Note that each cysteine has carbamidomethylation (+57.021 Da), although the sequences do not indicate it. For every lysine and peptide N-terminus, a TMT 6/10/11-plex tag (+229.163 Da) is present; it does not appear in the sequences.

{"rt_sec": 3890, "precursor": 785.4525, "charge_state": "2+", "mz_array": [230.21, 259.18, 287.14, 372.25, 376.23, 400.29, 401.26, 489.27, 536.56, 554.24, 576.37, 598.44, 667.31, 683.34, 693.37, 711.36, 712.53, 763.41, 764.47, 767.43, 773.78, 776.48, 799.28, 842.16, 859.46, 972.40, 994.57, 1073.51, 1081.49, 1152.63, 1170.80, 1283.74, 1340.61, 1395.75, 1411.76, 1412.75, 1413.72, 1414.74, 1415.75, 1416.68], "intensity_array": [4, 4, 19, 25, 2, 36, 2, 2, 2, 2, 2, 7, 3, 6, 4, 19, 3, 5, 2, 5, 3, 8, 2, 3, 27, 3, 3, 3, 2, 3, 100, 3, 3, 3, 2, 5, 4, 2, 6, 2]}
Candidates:
#1 GIPTLPWSGSGLR, 99%
Molecular formula: C69[13C]4H117N18[15N]O19; Calculated mass: 1568.8878 Da; Error: +1.7 ppm; Intensity explained: 83%; Cleavages seen: 8 of 12; Organism: Homo sapiens; Measured neutral mass: 1568.890 Da; Peptide ends: one end was not made by the enzyme; Order not shown by the fragments: P6-W7, G9-L12
Ion assignments: 259.18 = a1 | 287.14 = b1 | 372.25 = a2 | 400.29 = b2 | 401.26 = b2 iso1 | 489.27 = y5 | 576.37 = y6 | 598.44 = b4 | 683.34 = a5 | 693.37 = b5-H2O | 711.36 = b5 | 712.53 = b5 iso1 | 776.48 = p-H2O^2 | 859.46 = y8 | 972.40 = y9 | 994.57 = b7 | 1073.51 = y10 | 1152.63 = y11-H2O | 1170.80 = y11 | 1283.74 = y12 | 1395.75 = b12

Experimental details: Sample species: Homo sapiens. The enzyme used for digestion was trypsin. Fragmented using CID. Expect fragment mass errors of up to 0.5 m/z.